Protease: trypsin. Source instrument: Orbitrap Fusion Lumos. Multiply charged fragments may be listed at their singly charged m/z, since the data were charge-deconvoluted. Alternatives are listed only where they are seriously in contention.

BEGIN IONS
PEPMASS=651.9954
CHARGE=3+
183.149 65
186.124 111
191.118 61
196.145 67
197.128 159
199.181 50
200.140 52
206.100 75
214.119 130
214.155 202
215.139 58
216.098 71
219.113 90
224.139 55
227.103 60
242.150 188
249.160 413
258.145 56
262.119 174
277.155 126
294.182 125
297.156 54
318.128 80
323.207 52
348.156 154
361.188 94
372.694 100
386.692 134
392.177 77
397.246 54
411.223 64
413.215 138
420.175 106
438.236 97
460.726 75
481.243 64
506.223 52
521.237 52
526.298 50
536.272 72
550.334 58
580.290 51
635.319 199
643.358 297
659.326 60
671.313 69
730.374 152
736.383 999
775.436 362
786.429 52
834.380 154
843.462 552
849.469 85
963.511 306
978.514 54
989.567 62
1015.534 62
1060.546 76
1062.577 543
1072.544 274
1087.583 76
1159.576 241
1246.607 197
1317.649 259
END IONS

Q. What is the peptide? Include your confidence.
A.
1. YLFNVASSGDFNLLHEK (99%)

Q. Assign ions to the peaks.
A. a2 (249.160), y2-H2O (258.145), b2 (277.155), int. FNV (361.188), y3 (413.215), b4-NH3 (521.237), y4 (526.298), y10 2+ (580.290), y12 2+ (659.326), y9 (1072.544), y10 (1159.576), y11 (1246.607), y12 (1317.649)

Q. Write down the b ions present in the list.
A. b2.

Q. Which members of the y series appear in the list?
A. y3, y4, y9, y10, y11 and y12.

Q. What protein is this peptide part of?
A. Nuclear protein localization protein 4 (NPL4, P33755), residues 507 to 523.

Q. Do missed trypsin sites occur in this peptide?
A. Zero.